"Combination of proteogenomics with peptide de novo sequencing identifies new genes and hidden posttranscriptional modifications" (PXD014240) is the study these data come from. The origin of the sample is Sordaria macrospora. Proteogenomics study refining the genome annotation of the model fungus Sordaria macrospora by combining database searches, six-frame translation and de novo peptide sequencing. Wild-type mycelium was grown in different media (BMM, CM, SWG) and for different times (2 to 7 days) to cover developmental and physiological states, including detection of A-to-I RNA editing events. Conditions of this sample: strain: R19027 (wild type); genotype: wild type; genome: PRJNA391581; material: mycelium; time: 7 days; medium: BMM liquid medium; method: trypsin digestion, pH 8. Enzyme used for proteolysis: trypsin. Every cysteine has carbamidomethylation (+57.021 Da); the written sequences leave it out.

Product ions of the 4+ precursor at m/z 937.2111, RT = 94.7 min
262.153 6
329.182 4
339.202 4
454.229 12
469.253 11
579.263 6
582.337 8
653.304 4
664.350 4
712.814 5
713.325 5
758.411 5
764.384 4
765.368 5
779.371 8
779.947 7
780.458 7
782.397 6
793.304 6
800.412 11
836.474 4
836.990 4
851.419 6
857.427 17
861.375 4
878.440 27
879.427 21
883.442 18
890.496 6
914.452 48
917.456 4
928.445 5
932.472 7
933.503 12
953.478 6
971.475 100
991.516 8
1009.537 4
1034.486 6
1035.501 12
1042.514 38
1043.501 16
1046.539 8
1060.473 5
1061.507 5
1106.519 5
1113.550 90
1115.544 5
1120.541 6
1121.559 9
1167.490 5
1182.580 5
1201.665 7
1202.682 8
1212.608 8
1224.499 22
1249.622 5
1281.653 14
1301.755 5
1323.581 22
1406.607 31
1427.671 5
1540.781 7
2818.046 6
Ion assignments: y3 at 469.253 | y4 at 582.337 | y6 at 800.412 | y7 at 857.427 | y8 at 914.452 | y9 at 971.475 | y10 at 1042.514 | y11 at 1113.550 | y12 at 1212.608 | y15 at 1540.781 | b6 at 793.304 | b10 at 1167.490 | b11 at 1224.499 | b12 at 1323.581 | b13++ at 712.814 | y6-H2O at 782.397 | y9-H2O at 953.478 | y25-NH3++ at 1281.653 | b13-H2O at 1406.607 | internal IQS at 329.182 | internal PQL at 339.202 | internal PQLD at 454.229
Peptide call: YDHTFETTTAGVTIQSPQLDINTVAAGGGSMLFFR (very likely)
Elemental formula: C166H253N43O54S; Theoretical neutral mass: 3744.8094 Da; Share of listed intensity explained: 61%; From protein: 5-oxoprolinase (SMACR_03136, A0A8S8ZXX1); Neutral mass: 3744.815 Da; Order taken from the database: Y1-E6, T7-A10, I14-D20, I21-T23, S30-M31, F33-R35